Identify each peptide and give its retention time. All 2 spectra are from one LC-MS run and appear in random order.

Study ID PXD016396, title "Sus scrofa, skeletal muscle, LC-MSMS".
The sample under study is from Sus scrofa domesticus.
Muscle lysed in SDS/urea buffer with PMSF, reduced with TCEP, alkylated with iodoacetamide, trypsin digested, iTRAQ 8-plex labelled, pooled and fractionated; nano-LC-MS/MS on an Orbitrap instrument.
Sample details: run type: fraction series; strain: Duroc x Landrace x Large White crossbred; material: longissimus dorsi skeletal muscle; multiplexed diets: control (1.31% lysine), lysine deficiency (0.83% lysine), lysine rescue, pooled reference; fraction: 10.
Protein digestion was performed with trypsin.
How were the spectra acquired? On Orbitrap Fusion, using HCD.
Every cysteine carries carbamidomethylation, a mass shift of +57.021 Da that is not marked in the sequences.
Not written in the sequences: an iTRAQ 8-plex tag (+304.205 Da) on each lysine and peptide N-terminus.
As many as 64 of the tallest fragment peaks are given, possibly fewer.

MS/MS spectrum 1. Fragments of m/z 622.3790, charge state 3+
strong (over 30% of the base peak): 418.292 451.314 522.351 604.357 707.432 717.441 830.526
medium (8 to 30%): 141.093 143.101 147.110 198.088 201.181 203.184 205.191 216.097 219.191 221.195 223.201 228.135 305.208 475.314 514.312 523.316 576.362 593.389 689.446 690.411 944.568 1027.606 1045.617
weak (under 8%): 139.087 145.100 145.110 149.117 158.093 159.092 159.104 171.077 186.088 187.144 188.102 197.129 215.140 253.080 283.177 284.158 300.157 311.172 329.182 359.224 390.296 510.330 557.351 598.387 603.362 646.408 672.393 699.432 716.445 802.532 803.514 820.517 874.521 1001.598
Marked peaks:
| m/z | ion |
|---|---|
| 158.093 | internal NA-CO |
| 186.088 | internal NA |
| 187.144 | internal TL-CO |
| 188.102 | internal NT-CO |
| 197.129 | internal TL-H2O |
| 198.088 | internal NT-H2O |
| 215.140 | internal TL |
| 216.097 | internal NT |
| 228.135 | internal IN |
| 311.172 | internal INT-H2O |
| 329.182 | internal INT |
| 390.296 | a1 |
| 418.292 | b1 |
| 451.314 | y1 |
| 475.314 | b2 |
| 522.351 | y2 |
| 576.362 | a3 |
| 593.389 | y3 |
| 604.357 | b3 |
| 689.446 | a4 |
| 690.411 | y4-NH3 |
| 699.432 | b4-H2O |
| 707.432 | y4 |
| 717.441 | b4 |
| 802.532 | a5 |
| 820.517 | y5 |
| 830.526 | b5 |
| 944.568 | b6 |
| 1027.606 | b7-H2O |
| 1045.617 | b7 |
Rank 1: LGELINTLNAAK
Certainty: 99%
tR = 65.5 min

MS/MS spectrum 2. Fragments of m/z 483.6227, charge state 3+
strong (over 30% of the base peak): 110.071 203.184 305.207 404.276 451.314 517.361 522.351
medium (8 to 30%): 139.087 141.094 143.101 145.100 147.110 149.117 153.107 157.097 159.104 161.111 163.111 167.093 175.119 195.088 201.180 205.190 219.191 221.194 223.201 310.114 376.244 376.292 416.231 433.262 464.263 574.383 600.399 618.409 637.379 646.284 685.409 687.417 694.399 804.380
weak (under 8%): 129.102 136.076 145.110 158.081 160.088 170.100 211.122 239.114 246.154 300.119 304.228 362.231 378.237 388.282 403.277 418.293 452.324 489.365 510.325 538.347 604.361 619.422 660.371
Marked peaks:
| m/z | ion |
|---|---|
| 110.071 | Imm-H |
| 310.114 | internal HGD |
| 378.237 | b4++ |
| 404.276 | b1 |
| 416.231 | y5++ |
| 451.314 | y1 |
| 464.263 | b6++ |
| 489.365 | a2 |
| 517.361 | b2 |
| 522.351 | y2 |
| 600.399 | b3-H2O |
| 618.409 | b3 |
| 637.379 | y3 |
| 694.399 | y4 |
Rank 1: VITHGDAK
Certainty: 99%
tR = 20.8 min